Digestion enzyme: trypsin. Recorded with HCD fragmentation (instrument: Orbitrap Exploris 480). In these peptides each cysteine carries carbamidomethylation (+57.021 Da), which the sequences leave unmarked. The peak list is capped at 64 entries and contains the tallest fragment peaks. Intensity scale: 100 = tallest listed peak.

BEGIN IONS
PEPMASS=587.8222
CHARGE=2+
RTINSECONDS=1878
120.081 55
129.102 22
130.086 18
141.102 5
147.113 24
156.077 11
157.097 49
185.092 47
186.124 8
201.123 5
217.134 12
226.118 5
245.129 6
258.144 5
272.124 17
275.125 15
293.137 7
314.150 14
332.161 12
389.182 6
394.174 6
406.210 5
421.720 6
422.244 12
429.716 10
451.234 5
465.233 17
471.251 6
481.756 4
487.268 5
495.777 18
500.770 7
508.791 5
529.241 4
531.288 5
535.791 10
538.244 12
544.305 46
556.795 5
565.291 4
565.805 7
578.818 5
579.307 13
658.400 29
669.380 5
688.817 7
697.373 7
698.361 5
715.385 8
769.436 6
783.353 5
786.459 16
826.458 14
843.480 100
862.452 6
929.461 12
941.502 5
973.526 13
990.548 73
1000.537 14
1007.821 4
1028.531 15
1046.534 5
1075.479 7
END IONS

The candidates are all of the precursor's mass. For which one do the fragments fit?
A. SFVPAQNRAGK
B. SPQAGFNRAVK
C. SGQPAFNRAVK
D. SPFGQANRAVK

The answer is SPFGQANRAVK, option D.

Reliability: confident
Matched peaks: 843.48: y8, 990.55: y9, 120.08: immonium F, 157.10: a2, 185.09: b2, 544.31: y10^2, 658.40: y6, 147.11: y1, 129.10: y1-H2O, 495.78: y9^2, 130.09: y1-NH3, 465.23: b9^2, 786.46: y7, 1028.53: b10, 826.46: y8-NH3, 1000.54: a10, 314.15: b3-H2O, 973.53: y9-NH3, 579.31: parent-NH3^2, 422.24: y8^2, 217.13: internal-PF-CO, 332.16: b3, 929.46: b9, 429.72: b8^2, 535.79: y10-NH3^2, 245.13: internal-PF, 769.44: y7-NH3, 389.18: b4, 578.82: parent-H2O^2, 487.27: y9-NH3^2